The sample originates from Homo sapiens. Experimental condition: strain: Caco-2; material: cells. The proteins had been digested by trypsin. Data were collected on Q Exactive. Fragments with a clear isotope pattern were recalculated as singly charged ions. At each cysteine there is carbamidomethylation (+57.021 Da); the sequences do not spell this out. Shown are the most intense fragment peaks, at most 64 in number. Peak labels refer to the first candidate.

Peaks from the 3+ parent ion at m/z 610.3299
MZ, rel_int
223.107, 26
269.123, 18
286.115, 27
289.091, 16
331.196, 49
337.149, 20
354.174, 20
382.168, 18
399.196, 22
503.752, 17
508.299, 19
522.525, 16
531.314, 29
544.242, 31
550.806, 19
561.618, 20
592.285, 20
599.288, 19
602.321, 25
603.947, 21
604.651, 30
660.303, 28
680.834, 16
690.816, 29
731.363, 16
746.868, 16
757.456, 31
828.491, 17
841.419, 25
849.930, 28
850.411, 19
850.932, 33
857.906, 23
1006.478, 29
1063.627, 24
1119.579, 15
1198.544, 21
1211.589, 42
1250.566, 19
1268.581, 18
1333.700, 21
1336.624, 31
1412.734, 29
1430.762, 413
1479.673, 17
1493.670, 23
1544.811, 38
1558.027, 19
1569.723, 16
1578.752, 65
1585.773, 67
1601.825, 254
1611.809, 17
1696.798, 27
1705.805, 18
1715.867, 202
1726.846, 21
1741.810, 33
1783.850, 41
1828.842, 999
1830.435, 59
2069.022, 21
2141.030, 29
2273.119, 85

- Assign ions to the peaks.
  - y3 +PSK, 331.196
- y5 +RD, 602.321
- y6 +E, 731.363
- y8 +FQ, 1006.478
- y8 2+, 503.752
- y9 +I, 1119.579
- y11 +IT, 1333.700
- y12 +P, 1430.762
- y13 +N, 1544.811
- y14 +G, 1601.825
- y15 +N, 1715.867
- b4, 399.196
- y7-H2O, 841.419
- y12-H2O, 1412.734
- y15-NH3 2+, 849.930
- b4-NH3, 382.168
- precursor-NH3 3+, 604.651
- int(GNP), 269.123
- int(NGN), 286.115

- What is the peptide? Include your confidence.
  1. INGNPITIFQERDPSK (prob. 90%)